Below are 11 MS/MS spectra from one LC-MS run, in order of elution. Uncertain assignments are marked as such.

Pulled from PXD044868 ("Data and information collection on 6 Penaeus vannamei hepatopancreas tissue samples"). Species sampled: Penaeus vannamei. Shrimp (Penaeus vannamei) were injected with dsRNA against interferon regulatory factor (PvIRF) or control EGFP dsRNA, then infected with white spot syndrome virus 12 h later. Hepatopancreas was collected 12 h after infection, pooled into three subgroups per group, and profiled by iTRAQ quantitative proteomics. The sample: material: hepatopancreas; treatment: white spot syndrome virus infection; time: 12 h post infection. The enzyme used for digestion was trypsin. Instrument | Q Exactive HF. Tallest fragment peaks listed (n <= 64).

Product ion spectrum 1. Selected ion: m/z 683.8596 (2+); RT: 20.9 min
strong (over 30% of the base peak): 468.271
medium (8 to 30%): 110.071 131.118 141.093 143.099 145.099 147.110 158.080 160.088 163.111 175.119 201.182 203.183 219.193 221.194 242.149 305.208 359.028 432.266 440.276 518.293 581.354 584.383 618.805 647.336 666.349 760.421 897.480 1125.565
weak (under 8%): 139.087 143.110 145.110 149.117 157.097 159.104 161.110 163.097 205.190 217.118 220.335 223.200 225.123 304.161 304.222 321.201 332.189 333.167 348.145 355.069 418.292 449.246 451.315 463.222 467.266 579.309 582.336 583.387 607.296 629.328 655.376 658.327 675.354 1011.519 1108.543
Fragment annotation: 110.071 [immonium H], 175.119 [y1+], 225.123 [b2-NH3+], 242.149 [b2+], 304.161 [y2+], 449.246 [y7++], 518.293 [y4+], 607.296 [b5+], 618.805 [y10-NH3++], 629.328 [y5-H2O+], 647.336 [y5+], 760.421 [y6+], 897.480 [y7+], 1011.519 [y8+], 1108.543 [y9-NH3+], 1125.565 [y9+]
First choice: LQNNHIETLER
ID confidence: 0.99
Source protein: Leucine rich repeat only protein 3 (A0A2R3SJZ5); Position in protein: 248-258

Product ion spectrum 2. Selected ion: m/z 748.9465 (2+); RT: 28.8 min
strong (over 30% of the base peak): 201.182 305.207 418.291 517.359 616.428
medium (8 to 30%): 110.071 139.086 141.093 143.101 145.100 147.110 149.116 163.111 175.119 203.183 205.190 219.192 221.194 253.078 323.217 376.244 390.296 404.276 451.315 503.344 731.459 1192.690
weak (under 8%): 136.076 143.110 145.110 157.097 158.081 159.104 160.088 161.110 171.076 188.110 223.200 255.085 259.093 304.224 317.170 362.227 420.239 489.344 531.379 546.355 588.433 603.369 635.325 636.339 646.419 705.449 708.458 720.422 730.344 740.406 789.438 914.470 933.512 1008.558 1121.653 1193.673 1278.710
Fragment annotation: 376.244 [b1+], 451.315 [y1+], 546.355 [b3+], 603.369 [b4+], 708.458 [y4+], 789.438 [b6+], 933.512 [b8+], 1008.558 [y8+], 1121.653 [y9+]
First choice: (itraq8)-ALGGADSGLK(itraq8)
ID confidence: 0.85

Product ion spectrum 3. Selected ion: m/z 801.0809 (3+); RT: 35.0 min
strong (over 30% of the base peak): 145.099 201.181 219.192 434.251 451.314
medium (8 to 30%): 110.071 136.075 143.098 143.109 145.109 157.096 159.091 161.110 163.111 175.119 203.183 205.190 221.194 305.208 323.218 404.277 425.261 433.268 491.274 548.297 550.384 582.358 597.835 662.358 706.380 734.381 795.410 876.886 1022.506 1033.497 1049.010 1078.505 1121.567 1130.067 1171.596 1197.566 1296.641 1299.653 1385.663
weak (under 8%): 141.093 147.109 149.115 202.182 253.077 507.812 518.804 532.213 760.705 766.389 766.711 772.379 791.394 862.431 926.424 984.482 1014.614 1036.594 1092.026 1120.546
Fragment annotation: 159.091 [immonium W], 305.208 [whole tag], 434.251 [b1+], 451.314 [y1+], 491.274 [b2+], 507.812 [y7++], 548.297 [b3+], 550.384 [y2+], 662.358 [y10++], 706.380 [a4+], 734.381 [b4+], 791.394 [b5+], 862.431 [b6+], 984.482 [y17++], 1014.614 [y7+], 1078.505 [b8+]
First choice: (itraq8)-EGGWGATDEGTPGPNVVK(itraq8) with a sodium ion in place of a proton (+21.982 Da); the site is not settled
ID confidence: 0.90
Source protein: Peptidase S1 and S6 chymotrypsin/Hap (C7M84_019260, A0A3R7QBX6); Position in protein: 250-267

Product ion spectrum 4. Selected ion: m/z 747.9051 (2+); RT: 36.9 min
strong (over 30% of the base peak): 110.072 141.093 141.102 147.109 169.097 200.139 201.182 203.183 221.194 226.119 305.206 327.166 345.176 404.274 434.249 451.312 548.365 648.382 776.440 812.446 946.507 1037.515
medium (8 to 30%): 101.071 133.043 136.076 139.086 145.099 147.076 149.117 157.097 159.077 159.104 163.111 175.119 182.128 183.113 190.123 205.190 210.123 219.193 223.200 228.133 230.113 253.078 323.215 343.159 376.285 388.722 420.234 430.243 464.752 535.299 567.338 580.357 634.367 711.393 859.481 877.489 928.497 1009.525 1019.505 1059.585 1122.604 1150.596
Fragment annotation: 101.071 [a1+], 200.139 [a2+], 210.123 [b2-H2O+], 228.133 [b2+], 451.312 [y1+], 580.357 [y2+], 711.393 [y3+], 812.446 [y4+]
First choice: QVLDNLTMEK(itraq8)
ID confidence: 0.75

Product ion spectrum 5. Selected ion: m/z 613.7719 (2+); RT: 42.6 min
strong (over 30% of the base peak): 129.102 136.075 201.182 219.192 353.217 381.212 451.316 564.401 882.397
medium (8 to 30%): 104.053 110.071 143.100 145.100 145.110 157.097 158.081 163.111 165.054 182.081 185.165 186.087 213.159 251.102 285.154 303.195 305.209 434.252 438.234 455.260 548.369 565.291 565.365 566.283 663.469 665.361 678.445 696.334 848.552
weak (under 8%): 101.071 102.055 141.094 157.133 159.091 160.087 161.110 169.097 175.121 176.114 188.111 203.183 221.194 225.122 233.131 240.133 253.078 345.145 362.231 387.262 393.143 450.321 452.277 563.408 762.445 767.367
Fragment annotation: 102.055 [immonium E], 104.053 [immonium M], 136.075 [immonium Y], 182.081 [y1+], 305.209 [whole tag], 345.145 [y2+], 434.252 [b1+], 565.291 [b2+], 696.334 [b3+], 767.367 [b4+], 882.397 [b5+]
First choice: (itraq8)-EMMADYY
ID confidence: 0.70

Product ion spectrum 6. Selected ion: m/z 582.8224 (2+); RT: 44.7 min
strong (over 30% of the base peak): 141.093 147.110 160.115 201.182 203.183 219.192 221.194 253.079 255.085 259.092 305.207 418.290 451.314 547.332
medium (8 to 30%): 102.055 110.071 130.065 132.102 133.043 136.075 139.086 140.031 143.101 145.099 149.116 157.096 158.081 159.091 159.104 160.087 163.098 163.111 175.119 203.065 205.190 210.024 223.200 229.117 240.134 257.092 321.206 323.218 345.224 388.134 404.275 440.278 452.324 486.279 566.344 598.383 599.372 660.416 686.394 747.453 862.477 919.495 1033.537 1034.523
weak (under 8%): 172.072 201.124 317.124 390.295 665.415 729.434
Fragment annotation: 102.055 [immonium E], 132.102 [y1+], 229.117 [y2-NH3+], 305.207 [whole tag], 390.295 [a1+], 418.290 [b1+], 547.332 [b2+], 660.416 [b3+], 729.434 [b4-H2O+], 747.453 [b4+], 862.477 [b5+], 919.495 [b6+], 1033.537 [b7+]
First choice: (itraq8)-LELSDGNL
ID confidence: 0.99
Source protein: Uncharacterized protein (C7M84_002121, A0A423TRU5); Position in protein: 758-765

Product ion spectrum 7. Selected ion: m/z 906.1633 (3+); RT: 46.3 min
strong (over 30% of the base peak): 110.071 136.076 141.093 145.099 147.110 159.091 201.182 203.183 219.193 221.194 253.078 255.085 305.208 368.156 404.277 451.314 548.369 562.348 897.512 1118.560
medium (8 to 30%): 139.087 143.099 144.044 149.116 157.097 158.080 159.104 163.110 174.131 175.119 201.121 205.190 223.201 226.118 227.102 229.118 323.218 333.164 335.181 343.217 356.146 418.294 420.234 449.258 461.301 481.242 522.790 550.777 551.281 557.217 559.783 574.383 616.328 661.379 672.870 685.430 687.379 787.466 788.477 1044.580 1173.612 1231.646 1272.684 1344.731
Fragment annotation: 110.071 [immonium H], 343.217 [y3++], 404.277 [b1+], 449.258 [y5++], 451.314 [y1+], 461.301 [b2+], 522.790 [y6++], 548.369 [y2+], 557.217 [int PQSED], 562.348 [b3+], 685.430 [y3+], 787.466 [b5+], 897.512 [y5+], 1044.580 [y6+], 1118.560 [b8+], 1173.612 [y7+], 1231.646 [b9+], 1272.684 [y8+], 1344.731 [b10+]
First choice: (itraq8)-VGTPQSEDILVVEFPDHPK(itraq8) with an M+1 precursor
ID confidence: 0.99
Source protein: Prolyl endopeptidase (C7M84_022428, A0A423U6S1); Position in protein: 262-280

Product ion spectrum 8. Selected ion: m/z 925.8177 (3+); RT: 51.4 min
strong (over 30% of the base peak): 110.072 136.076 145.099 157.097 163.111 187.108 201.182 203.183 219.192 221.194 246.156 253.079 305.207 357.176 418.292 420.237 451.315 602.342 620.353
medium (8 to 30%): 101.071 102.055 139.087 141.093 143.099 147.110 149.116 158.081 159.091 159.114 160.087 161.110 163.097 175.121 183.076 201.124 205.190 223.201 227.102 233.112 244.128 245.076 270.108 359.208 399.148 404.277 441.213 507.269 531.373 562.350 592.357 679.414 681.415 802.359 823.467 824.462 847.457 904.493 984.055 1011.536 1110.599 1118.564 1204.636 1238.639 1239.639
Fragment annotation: 102.055 [immonium E], 136.076 [immonium Y], 233.112 [y2+], 420.237 [b1+], 507.269 [b2+], 592.357 [a3+], 602.342 [b3-H2O+], 620.353 [b3+], 984.055 [b12++]
First choice: (itraq8)-DSLPPYTVEDLK(itraq8)FNEVSVD
ID confidence: 0.60

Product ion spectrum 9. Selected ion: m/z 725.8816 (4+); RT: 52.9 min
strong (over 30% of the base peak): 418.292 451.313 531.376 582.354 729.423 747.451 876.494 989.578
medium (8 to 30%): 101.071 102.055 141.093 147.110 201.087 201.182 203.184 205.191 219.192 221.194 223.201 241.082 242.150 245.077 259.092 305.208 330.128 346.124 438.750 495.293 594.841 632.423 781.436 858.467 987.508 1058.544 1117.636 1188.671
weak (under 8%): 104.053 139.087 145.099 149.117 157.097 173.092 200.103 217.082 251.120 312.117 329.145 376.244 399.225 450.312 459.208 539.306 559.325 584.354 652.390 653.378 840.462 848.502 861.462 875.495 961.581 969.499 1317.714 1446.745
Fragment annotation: 104.053 [immonium M], 305.208 [whole tag], 376.244 [b1+], 451.313 [y1+], 539.306 [b2+], 652.390 [b3+], 653.378 [y3+], 781.436 [b4+], 861.462 [y5+], 876.494 [b5-H2O+]
First choice: (itraq8)-AYIEITTMEDDGVLAIHAN(deam)SK(itraq8)
ID confidence: 0.45

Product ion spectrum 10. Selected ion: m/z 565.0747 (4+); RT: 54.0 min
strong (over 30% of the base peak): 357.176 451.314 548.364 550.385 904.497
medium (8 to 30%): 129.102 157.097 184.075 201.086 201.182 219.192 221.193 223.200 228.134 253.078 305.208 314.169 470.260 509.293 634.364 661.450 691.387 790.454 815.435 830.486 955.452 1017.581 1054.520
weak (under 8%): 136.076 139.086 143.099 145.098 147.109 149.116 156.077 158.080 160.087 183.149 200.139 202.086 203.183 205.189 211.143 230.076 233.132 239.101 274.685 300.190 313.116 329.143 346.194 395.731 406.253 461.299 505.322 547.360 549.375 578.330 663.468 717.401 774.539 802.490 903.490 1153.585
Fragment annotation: 451.314 [y1+], 550.385 [y2+], 578.330 [b5+], 663.468 [y3+], 955.452 [b8+], 1054.520 [b9+], 1153.585 [b10+]
First choice: ILDHVFDDVVVDNLIVK(itraq8)
ID confidence: 0.90
Source protein: Dolichyl-diphosphooligosaccharide--protein glycosyltransferase subunit 1 (C7M84_024980, A0A3R7MHH3); Position in protein: 347-363

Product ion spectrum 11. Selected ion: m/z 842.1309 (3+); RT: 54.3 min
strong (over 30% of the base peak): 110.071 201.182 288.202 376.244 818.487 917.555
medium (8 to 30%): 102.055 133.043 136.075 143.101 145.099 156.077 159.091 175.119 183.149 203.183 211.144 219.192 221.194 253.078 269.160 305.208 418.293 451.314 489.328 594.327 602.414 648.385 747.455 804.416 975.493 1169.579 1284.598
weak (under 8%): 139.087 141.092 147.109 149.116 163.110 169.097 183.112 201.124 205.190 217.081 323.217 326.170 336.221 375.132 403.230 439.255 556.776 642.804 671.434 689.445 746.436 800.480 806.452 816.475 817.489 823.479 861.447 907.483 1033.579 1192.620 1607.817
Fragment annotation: 102.055 [immonium E], 110.071 [immonium H], 175.119 [y1+], 183.112 [int LS-H2O], 183.149 [int PL-CO], 201.124 [int LS], 211.144 [int PL], 217.081 [int SE], 288.202 [y2+], 326.170 [int EVP], 376.244 [b1+], 403.230 [y3+], 439.255 [int EVPL], 489.328 [b2+], 556.776 [y9++], 602.414 [b3+], 642.804 [y11++], 671.434 [b4-H2O+], 689.445 [b4+], 746.436 [y6+], 800.480 [b5-H2O+], 804.416 [y14++], 818.487 [b5+], 823.479 [b13-H2O++], 861.447 [y7+], 917.555 [b6+], 975.493 [y8+], 1169.579 [y10+], 1284.598 [y11+], 1607.817 [y14+]
First choice: (itraq8)-AILSEVPLIDGHNDLVMN(deam)IR
ID confidence: 0.99
Source protein: Dipeptidase (C7M84_020850, A0A3R7P503); Position in protein: 62-81